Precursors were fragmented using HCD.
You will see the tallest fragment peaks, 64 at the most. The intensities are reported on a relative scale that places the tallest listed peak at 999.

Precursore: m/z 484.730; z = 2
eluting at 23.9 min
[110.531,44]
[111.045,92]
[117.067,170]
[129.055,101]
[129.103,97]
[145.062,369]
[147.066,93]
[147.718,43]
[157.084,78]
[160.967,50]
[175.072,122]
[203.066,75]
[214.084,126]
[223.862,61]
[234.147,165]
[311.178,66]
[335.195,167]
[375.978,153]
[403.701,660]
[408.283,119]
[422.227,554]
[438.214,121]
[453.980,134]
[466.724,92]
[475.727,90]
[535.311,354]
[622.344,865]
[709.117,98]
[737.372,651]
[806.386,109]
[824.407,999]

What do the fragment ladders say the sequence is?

From precursor m/z 484.730 and charge 2+, the neutral mass comes to 967.445 Da.

In the y series, reading runs from the C-terminus and begins at water plus a proton (19.018):
y2 234.147: +215.129 = a gap consistent with K + S
y3 335.195: +101.048 = T
y4 422.227: +87.032 = S
y5 535.311: +113.084 = L/I
y6 622.344: +87.033 = S
y7 737.372: +115.028 = D
y8 824.407: +87.035 = S
Step from the final y ion to the whole peptide (MH+): 144.05 = a gap consistent with G + S

From these steps alone: (144.05 Da)SDSLST(215.129 Da). Each L may be isoleucine.

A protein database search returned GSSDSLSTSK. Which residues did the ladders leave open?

GS weighs 144.053, for the gap of 144.05.
SK weighs 215.127, for the gap of 215.129.
Its calculated mass is 967.446 Da, and the precursor gives 967.445.

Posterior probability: 90%
What each peak is: 117.067 a2, 129.103 y1-H2O, 145.062 b2, 175.072 internal SS, 203.066 internal SD, 214.084 b3-H2O, 234.147 y2, 335.195 y3, 403.701 y8-H2O^2+, 422.227 y4, 475.727 prec-H2O^2+, 535.311 y5, 622.344 y6, 737.372 y7, 824.407 y8